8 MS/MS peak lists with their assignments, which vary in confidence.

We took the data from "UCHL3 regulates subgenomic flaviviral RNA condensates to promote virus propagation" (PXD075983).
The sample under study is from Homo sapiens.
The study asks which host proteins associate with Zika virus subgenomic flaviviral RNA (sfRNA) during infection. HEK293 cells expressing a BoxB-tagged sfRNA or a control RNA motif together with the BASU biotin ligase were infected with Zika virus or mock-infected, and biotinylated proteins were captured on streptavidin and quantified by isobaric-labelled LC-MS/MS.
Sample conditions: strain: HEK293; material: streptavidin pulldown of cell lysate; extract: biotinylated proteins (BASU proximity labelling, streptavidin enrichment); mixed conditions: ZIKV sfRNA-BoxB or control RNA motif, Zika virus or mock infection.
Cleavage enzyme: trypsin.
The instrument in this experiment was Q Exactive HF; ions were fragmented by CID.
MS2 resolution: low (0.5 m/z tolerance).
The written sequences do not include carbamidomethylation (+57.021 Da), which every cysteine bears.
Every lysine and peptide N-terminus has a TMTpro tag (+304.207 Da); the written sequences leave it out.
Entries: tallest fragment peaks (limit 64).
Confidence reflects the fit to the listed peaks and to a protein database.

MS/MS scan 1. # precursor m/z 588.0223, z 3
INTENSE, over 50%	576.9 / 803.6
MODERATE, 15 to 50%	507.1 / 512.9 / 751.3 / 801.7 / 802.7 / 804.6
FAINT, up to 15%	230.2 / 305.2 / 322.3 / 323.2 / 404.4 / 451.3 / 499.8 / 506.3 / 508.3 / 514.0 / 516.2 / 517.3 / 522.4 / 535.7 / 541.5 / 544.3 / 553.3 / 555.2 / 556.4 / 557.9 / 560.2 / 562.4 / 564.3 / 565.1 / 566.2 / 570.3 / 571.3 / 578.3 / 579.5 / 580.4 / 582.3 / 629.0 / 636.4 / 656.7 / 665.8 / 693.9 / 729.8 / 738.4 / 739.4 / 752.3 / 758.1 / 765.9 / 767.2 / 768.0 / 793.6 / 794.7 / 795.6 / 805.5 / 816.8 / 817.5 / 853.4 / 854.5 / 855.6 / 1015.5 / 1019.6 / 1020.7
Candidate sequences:
#1 AKTDSAEK: 0.90
Molecular formula: C58[13C]21H135N13[15N]6O24; Source protein: Kinesin-like protein KIF14 (KIF14, Q15058); Taxon: Homo sapiens
Peak identities:
* 512.9 = b4^2+
* 738.4 = y4
* 451.3 = y1
* 556.4 = b5^2+
* 739.4 = y4 isotope
* 853.4 = y5

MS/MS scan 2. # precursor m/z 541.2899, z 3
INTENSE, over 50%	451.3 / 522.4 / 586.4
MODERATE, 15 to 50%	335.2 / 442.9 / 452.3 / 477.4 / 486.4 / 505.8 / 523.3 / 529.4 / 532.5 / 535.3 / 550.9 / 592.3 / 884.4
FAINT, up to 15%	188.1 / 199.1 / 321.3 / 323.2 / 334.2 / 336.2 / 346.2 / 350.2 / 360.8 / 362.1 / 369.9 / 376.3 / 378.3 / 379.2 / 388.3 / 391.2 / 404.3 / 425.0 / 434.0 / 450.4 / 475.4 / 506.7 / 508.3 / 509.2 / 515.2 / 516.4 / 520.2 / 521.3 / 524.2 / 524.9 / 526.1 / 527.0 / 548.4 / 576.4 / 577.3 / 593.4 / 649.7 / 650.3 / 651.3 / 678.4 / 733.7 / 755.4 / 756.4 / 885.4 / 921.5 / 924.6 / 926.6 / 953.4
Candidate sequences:
#1 ASEYESEAK: 0.98
Molecular formula: C58[13C]14H114N12[15N]4O25; Source protein: HAUS augmin-like complex subunit 1 (HAUS1, Q96CS2); Taxon: Homo sapiens
Peak identities:
* 586.4 = b8^2+
* 451.3 = y1
* 522.4 = y2
* 477.4 = b6-H2O^2+
* 550.9 = b7^2+
* 884.4 = b5
* 442.9 = b5^2+
* 535.3 = precursor-H2O^3+
* 592.3 = b3
* 452.3 = y1 isotope
* 486.4 = b6^2+
* 755.4 = b4
* 577.3 = b8-H2O^2+
* 378.3 = b4^2+
* 885.4 = b5 isotope
* 953.4 = b6-H2O
* 756.4 = b4 isotope
* 376.3 = b1
* 593.4 = b3 isotope

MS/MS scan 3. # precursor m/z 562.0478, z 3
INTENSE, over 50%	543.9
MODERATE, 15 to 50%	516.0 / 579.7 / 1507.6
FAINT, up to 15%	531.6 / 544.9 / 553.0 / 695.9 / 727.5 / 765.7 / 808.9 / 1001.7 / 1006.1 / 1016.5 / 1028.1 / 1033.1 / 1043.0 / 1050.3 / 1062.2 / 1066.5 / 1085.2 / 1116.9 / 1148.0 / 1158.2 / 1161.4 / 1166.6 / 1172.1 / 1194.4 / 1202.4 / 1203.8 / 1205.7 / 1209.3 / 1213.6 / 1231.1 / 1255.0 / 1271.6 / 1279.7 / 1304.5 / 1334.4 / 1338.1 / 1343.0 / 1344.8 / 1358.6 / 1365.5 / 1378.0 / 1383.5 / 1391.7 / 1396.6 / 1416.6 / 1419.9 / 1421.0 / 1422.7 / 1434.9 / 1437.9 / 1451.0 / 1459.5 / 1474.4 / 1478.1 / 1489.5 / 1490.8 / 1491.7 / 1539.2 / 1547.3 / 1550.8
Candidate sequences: unassigned

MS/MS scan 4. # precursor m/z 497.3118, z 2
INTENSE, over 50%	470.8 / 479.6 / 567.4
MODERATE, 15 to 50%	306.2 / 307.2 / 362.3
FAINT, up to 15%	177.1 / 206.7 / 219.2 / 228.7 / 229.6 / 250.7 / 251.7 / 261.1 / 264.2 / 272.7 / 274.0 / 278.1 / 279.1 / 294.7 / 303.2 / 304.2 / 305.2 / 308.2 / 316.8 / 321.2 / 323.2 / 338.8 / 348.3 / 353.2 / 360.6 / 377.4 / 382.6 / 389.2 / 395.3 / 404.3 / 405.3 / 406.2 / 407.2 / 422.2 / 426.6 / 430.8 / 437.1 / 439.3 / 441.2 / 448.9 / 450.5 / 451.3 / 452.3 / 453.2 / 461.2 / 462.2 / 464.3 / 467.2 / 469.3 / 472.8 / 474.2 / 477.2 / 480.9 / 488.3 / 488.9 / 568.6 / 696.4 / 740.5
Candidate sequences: not identified

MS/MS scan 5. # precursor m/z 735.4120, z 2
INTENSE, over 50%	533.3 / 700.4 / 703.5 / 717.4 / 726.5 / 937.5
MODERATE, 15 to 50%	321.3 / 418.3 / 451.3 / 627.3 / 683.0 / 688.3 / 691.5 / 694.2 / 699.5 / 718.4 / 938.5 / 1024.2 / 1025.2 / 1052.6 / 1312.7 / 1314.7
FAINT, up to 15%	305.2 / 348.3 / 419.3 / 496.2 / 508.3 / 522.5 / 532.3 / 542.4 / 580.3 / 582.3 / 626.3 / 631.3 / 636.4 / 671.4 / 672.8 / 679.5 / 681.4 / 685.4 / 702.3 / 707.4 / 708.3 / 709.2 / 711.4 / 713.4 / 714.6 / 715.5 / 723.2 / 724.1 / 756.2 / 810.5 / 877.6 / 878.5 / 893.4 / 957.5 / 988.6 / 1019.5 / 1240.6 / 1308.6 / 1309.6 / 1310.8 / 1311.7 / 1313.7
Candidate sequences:
#1 LDPEEMK: 0.45
#2 other: 0.55
Peak identities:
* 937.5 = y5
* 533.3 = b2
* 726.5 = precursor-H2O^2+
* 451.3 = y1
* 1052.6 = y6
* 418.3 = b1
* 938.5 = y5 isotope
* 582.3 = y2
* 1019.5 = b6
* 711.4 = y3
* 419.3 = b1 isotope

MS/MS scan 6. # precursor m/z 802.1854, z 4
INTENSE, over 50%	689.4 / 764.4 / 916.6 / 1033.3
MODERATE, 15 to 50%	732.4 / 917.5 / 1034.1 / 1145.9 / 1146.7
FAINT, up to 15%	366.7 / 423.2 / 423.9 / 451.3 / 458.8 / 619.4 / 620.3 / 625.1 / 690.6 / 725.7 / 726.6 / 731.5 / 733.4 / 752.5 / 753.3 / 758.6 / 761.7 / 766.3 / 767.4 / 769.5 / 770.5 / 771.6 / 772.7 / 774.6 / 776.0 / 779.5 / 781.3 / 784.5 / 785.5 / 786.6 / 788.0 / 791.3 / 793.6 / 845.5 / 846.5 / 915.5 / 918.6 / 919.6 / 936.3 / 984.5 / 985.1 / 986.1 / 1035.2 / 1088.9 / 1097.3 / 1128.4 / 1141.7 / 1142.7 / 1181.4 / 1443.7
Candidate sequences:
#1 GAEGILAPQPPPPQQHQERPGAAAIGSAR: 0.90
Molecular formula: C133[13C]7H226N42[15N]2O42; Source protein: Ataxin-2-like protein (ATXN2L, Q8WWM7); Taxon: Homo sapiens
Peak identities:
* 764.4 = y22^3+
* 1033.3 = y20^2+
* 689.4 = y20^3+
* 916.6 = b7
* 1145.9 = y22^2+
* 917.5 = b7 isotope
* 732.4 = b5
* 423.2 = b6^2+
* 845.5 = b6
* 788.0 = y23^3+
* 1141.7 = b9
* 619.4 = b4
* 458.8 = b7^2+
* 1142.7 = b9 isotope
* 733.4 = b5 isotope
* 984.5 = y19^2+
* 846.5 = b6 isotope
* 366.7 = b5^2+
* 1097.3 = y21^2+
* 1181.4 = y23^2+
* 620.3 = b4 isotope

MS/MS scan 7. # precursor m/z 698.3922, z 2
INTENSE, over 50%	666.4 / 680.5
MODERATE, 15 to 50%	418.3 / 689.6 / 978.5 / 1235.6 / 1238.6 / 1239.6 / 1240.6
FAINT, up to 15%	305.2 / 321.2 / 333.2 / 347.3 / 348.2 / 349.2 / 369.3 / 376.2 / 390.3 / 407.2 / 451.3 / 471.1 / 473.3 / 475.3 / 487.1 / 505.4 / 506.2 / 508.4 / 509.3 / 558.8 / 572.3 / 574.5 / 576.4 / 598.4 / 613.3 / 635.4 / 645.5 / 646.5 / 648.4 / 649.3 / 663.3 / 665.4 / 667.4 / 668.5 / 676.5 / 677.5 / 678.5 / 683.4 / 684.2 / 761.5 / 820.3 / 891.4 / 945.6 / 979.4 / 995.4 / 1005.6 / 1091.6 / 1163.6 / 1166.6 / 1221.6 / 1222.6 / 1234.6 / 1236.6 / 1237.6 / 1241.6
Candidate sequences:
#1 ISATTNLSER: 0.85
#2 other: 0.15
Molecular formula: C52[13C]7H103N15[15N]2O21
Peak identities:
* 978.5 = y9
* 689.6 = precursor-H2O^2+
* 418.3 = b1
* 390.3 = a1
* 1221.6 = b9
* 891.4 = y8
* 505.4 = b2
* 1005.6 = b7
* 979.4 = y9 isotope
* 820.3 = y7
* 576.4 = b3
* 1222.6 = b9 isotope

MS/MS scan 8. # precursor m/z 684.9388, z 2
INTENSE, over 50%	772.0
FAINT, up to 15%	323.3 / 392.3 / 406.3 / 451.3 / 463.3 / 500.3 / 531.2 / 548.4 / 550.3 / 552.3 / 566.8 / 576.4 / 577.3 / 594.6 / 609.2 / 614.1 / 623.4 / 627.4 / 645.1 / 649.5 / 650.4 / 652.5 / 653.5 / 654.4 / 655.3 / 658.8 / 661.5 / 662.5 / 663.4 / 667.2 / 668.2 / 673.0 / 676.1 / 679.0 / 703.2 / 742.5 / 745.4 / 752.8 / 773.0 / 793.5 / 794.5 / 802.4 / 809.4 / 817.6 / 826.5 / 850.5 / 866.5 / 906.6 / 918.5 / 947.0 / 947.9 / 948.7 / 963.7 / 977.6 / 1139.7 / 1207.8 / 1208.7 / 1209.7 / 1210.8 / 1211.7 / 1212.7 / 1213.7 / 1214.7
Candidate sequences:
#1 SALLQTK: 0.40
#2 TLGLQTK: 0.15
#3 other: 0.45
More than one sequence is compatible with the scan.
Peak identities (first sequence):
* 676.1 = precursor-H2O^2+
* 451.3 = y1
* 576.4 = b3
* 663.4 = y3-NH3
* 552.3 = y2
* 817.6 = b5
* 793.5 = y4
* 906.6 = y5
* 463.3 = b2
* 918.5 = b6
* 392.3 = b1
* 977.6 = y6
* 548.4 = a3
* 577.3 = b3 isotope
* 661.5 = a4
* 794.5 = y4 isotope